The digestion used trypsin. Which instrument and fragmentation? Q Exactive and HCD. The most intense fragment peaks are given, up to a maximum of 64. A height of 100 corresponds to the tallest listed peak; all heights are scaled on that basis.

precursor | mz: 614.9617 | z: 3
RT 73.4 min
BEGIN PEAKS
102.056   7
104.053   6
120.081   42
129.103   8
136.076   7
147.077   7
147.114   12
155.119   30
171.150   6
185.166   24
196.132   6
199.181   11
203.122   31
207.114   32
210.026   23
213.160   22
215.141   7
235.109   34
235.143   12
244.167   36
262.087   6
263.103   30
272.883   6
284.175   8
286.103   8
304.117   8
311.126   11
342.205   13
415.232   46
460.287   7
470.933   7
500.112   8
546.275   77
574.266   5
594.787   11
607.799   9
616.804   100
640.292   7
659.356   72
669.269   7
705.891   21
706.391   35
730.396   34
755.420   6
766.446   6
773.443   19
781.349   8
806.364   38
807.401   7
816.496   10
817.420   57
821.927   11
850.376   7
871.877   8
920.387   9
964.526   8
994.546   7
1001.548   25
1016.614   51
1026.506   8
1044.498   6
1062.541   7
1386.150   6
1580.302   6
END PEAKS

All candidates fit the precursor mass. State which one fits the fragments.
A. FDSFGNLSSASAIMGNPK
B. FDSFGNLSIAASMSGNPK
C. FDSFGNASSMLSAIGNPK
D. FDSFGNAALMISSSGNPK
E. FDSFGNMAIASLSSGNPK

FDSFGNLSSASAIMGNPK, option A. Matched fragment ions of the b and y series: 10 for A, 6 for B, 4 for C, 4 for D and 4 for E.

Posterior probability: 99%
Peak annotations: 104.053 = Imm-M; 120.081 = Imm-F; 129.103 = y1-H2O; 147.114 = y1; 235.109 = a2; 244.167 = y2; 263.103 = b2; 415.232 = y4; 546.275 = y5; 659.356 = y6; 730.396 = y7; 781.349 = b7; 817.420 = y8; 850.376 = b8-H2O; 1062.541 = y11